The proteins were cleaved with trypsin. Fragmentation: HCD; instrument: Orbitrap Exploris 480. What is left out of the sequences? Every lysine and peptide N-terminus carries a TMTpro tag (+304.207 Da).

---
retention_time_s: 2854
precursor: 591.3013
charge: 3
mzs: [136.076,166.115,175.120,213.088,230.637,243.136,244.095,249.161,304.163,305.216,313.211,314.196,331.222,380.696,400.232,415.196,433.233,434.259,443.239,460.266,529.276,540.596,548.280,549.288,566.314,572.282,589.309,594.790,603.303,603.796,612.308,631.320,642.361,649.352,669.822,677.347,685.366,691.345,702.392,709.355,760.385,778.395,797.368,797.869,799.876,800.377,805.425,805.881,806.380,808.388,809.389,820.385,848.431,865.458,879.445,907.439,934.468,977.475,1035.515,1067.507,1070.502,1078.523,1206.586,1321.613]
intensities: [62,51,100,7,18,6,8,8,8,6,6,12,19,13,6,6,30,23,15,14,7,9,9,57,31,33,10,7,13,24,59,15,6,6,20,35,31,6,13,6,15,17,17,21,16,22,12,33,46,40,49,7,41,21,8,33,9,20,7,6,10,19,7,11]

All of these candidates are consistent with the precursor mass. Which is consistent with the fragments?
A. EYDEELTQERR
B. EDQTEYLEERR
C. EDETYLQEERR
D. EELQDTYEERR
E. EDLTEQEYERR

Answer: B
Number of matched b and y ions: 7 for A, 18 for B, 10 for C, 8 for D and 9 for E.

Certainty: 99%
Annotated peaks: {"136.076": "imm Y", "166.115": "y2(2+)", "175.120": "y1", "230.637": "y3(2+)", "243.136": "internal LE", "244.095": "internal DQ", "305.216": "tag ion", "313.211": "y2-H2O", "314.196": "y2-NH3", "331.222": "y2", "415.196": "internal EER", "433.233": "y6(2+)", "434.259": "b1", "443.239": "y3-NH3", "460.266": "y3", "548.280": "y8(2+)", "549.288": "b2", "572.282": "y4-NH3", "589.309": "y4", "603.303": "y9-H2O(2+)", "603.796": "y9-NH3(2+)", "612.308": "y9(2+)", "649.352": "a3", "669.822": "y10(2+)", "677.347": "b3", "685.366": "y5-NH3", "702.392": "y5", "760.385": "b4-H2O", "778.395": "b4", "848.431": "y6-NH3", "865.458": "y6", "879.445": "a5", "907.439": "b5", "977.475": "y7-NH3", "1070.502": "b6", "1078.523": "y8-NH3", "1206.586": "y9-NH3", "1321.613": "y10-NH3"}